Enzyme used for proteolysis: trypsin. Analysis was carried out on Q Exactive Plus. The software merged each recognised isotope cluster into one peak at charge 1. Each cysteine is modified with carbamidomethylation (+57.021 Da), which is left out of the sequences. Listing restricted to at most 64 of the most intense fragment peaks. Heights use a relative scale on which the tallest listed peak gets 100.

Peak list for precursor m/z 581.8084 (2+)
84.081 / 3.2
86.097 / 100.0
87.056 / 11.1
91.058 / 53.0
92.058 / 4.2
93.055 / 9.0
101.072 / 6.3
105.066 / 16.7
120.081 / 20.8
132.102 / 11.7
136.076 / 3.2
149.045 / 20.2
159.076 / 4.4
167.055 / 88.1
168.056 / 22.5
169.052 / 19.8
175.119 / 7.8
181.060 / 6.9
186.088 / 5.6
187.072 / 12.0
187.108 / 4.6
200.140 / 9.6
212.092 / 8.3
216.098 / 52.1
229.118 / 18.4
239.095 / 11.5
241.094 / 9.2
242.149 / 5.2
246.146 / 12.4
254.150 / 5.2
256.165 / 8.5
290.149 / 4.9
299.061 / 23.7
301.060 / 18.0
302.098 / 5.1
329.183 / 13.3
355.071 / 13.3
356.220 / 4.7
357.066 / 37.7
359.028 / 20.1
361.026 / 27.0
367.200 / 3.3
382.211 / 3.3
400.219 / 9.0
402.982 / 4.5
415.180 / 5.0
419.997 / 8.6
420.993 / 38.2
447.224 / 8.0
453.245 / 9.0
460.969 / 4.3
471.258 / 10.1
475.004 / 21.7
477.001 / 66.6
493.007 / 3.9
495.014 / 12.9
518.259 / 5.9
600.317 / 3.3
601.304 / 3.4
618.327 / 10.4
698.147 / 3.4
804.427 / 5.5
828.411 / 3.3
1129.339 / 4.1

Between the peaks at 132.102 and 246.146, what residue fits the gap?
For a gap of 114.044, the match is asparagine (N), with residue mass 114.043.

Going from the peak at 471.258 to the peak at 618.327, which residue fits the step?
Observed difference: 147.069. Matching residue: phenylalanine (F). Residue mass: 147.068.

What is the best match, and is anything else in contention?
1) SQLAAFLDANI (high)

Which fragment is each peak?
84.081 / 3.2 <n/a>
86.097 / 100.0 <Imm-L/I>
87.056 / 11.1 <Imm-N>
91.058 / 53.0 <n/a>
92.058 / 4.2 <n/a>
93.055 / 9.0 <n/a>
101.072 / 6.3 <Imm-Q>
105.066 / 16.7 <n/a>
120.081 / 20.8 <Imm-F>
132.102 / 11.7 <y1>
136.076 / 3.2 <n/a>
149.045 / 20.2 <n/a>
159.076 / 4.4 <n/a>
167.055 / 88.1 <n/a>
168.056 / 22.5 <n/a>
169.052 / 19.8 <n/a>
175.119 / 7.8 <n/a>
181.060 / 6.9 <n/a>
186.088 / 5.6 <n/a>
187.072 / 12.0 <n/a>
187.108 / 4.6 <n/a>
200.140 / 9.6 <n/a>
212.092 / 8.3 <n/a>
216.098 / 52.1 <b2>
229.118 / 18.4 <y2-NH3>
239.095 / 11.5 <n/a>
241.094 / 9.2 <n/a>
242.149 / 5.2 <n/a>
246.146 / 12.4 <y2>
254.150 / 5.2 <n/a>
256.165 / 8.5 <internal LAA>
290.149 / 4.9 <internal AAF>
299.061 / 23.7 <n/a>
301.060 / 18.0 <n/a>
302.098 / 5.1 <n/a>
329.183 / 13.3 <b3>
355.071 / 13.3 <n/a>
356.220 / 4.7 <n/a>
357.066 / 37.7 <n/a>
359.028 / 20.1 <n/a>
361.026 / 27.0 <n/a>
367.200 / 3.3 <n/a>
382.211 / 3.3 <b4-H2O>
400.219 / 9.0 <b4>
402.982 / 4.5 <n/a>
415.180 / 5.0 <y4-NH3>
419.997 / 8.6 <n/a>
420.993 / 38.2 <n/a>
447.224 / 8.0 <internal AFLD>
453.245 / 9.0 <b5-H2O>
460.969 / 4.3 <n/a>
471.258 / 10.1 <b5>
475.004 / 21.7 <n/a>
477.001 / 66.6 <n/a>
493.007 / 3.9 <n/a>
495.014 / 12.9 <n/a>
518.259 / 5.9 <n/a>
600.317 / 3.3 <b6-H2O>
601.304 / 3.4 <b6-NH3>
618.327 / 10.4 <b6>
698.147 / 3.4 <n/a>
804.427 / 5.5 <n/a>
828.411 / 3.3 <n/a>
1129.339 / 4.1 <n/a>